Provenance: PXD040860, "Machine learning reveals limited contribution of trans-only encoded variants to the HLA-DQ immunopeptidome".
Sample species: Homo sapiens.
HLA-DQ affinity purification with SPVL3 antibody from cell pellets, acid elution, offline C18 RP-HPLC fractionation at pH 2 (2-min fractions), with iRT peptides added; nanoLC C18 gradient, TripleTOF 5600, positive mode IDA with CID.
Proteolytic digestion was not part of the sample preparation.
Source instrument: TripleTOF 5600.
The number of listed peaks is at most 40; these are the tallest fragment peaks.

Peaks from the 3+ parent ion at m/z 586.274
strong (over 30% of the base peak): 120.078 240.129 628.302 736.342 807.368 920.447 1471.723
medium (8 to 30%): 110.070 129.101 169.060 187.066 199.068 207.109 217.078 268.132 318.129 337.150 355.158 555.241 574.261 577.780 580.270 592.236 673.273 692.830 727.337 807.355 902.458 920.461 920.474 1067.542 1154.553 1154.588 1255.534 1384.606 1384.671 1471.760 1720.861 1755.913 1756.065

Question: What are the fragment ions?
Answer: 592.236 = y5 | 807.368 = y7 +SK | 920.447 = y8 +L | 1067.542 = y9 +F | 1154.553 = y10 +S | 577.780 = y10²⁺ | 628.302 = y11²⁺ +T | 1384.606 = y12 +E | 692.830 = y12²⁺ | 736.342 = y13²⁺ +S | 187.066 = b2 +EG | 902.458 = y8-H2O | 727.337 = y13-H2O²⁺ | 169.060 = b2-H2O | 268.132 = b3-H2O | 355.158 = b4-H2O | 580.270 = p-H2O³⁺ | 318.129 = int(SET) | 110.070 = imm(H) | 120.078 = imm(F)

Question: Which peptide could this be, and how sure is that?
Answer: EGVSETSFLSKSDHSF [secure, 99%]